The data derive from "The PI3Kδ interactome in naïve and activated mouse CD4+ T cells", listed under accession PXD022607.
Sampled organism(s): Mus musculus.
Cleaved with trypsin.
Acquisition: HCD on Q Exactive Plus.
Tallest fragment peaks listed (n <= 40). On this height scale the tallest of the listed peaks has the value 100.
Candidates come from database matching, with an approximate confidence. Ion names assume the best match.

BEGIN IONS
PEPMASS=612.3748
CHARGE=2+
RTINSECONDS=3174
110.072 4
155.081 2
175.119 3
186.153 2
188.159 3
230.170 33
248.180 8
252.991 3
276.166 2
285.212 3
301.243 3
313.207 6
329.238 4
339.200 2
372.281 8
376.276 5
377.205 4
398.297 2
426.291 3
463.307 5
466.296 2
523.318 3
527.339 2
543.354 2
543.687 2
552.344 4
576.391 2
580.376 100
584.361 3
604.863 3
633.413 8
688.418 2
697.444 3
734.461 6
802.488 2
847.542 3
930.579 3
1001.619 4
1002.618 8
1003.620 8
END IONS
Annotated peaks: 376.28 -> y1 | 463.31 -> y2 | 576.39 -> y3 | 633.41 -> y4 | 734.46 -> y5 | 847.54 -> y6 | 377.21 -> b1 | 426.29 -> b2-64 | 527.34 -> b3-64 | 584.36 -> b4-64 | 697.44 -> b5-64 | 580.38 -> p-64^2 | 230.17 -> intact tag
Sequence: [+229.1629]-M[+15.9949]ITGLSK[+229.1629]
Confidence in the match: very likely, 90%
Molecular formula: C48[13C]8H100N10[15N]2O15S | Mass error: -0.9 ppm | Explained intensity: 65% | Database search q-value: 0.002 | Taxon: Mus musculus | Precursor neutral mass: 1222.735 Da | Order taken from the database: none